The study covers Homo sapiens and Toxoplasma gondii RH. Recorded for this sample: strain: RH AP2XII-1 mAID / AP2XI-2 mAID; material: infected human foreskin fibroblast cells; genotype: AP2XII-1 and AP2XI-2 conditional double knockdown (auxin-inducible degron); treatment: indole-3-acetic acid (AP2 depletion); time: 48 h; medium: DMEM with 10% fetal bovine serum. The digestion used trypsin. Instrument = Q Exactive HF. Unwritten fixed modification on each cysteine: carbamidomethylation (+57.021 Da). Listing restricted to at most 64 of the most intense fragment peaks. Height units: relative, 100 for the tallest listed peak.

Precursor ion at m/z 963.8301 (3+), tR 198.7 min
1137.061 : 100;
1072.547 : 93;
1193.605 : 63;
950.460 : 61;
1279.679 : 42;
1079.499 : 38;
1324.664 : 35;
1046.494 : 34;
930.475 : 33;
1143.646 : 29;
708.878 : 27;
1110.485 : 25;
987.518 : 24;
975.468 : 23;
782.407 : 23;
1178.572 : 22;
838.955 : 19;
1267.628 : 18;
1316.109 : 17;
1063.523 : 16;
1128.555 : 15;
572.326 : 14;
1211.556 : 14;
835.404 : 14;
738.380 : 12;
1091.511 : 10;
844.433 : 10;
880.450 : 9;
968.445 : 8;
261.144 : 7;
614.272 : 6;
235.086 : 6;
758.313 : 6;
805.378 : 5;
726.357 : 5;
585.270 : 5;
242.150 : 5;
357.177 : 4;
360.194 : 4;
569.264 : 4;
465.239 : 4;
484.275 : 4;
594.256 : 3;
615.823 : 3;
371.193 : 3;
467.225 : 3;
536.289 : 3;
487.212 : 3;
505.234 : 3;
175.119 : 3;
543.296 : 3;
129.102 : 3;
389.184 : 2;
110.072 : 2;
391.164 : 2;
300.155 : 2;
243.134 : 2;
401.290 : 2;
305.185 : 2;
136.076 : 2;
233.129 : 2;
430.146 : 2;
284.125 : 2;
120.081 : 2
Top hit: LQDFLEGNLTATEAQDGLGTREEILR (90%)
Chemical formula: C123H201N35O45
Precursor mass error: +5.8 ppm
Share of listed intensity explained: 43%
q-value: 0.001
Source protein: High-temperature-induced dauer-formation protein (BN1205_061890, B9Q786)
Position in protein: 40-65
Protein's organism: Toxoplasma gondii
Residues whose order the peaks leave open: L1-Q2, G7-L9, T10-A11, T12-D16, G17-E23
Identified fragments:
120.08	F immonium
175.12	y1
242.15	b2
243.13	int. LE
300.16	int. LEG
357.18	b3
391.16	int. QDF
401.29	y3
487.21	b4-NH3
572.33	y10 2+
844.43	y15 2+
930.48	y17 2+
1072.55	y20 2+
1128.56	y21-NH3 2+
1137.06	y21 2+
1143.65	y10
1193.61	y22 2+
1324.66	y24 2+